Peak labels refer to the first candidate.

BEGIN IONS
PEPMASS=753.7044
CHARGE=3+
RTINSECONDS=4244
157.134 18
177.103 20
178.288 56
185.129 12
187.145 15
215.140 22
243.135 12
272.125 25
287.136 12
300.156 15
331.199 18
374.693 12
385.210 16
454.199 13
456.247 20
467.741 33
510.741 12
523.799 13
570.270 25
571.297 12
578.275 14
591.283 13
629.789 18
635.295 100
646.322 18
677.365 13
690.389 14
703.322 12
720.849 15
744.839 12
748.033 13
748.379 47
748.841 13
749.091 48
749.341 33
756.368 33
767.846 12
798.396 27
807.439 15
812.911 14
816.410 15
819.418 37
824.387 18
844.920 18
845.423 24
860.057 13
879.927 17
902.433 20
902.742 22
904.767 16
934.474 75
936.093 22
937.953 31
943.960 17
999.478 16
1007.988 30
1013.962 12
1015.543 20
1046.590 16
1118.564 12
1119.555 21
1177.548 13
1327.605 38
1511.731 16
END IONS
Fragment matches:
578.28: y(4)
635.30: y(5)
748.38: y(6)
374.69: y(6)^2
819.42: y(7)
1118.56: y(10)
816.41: y(15)^2
844.92: y(16)^2
902.43: y(17)^2
937.95: y(18)^2
272.13: b(3)
385.21: b(4)
456.25: b(5)
1327.61: b(14)
1511.73: b(16)
571.30: y(5)-CH4SO
748.03: p-NH3^3
300.16: int(LAD)
845.42: y(16)^2 13C
Peptide call: GDVLADGPSTDLGELALGQNM[+15.9949]R[+14.0157]
Chance of being right: 85%
Formula: C93H155N27O36S
Calculated monoisotopic mass: 2258.0849 Da
Share of listed intensity explained: 35%
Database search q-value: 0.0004
Protein's organism: Escherichia coli
Neutral mass: 2258.091 Da

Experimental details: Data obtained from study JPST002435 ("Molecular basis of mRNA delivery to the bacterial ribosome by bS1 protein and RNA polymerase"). Organism of origin: Escherichia coli. Digestion: trypsin. The peptide ions were fragmented by HCD; the mass spectrometer was Orbitrap Fusion Lumos.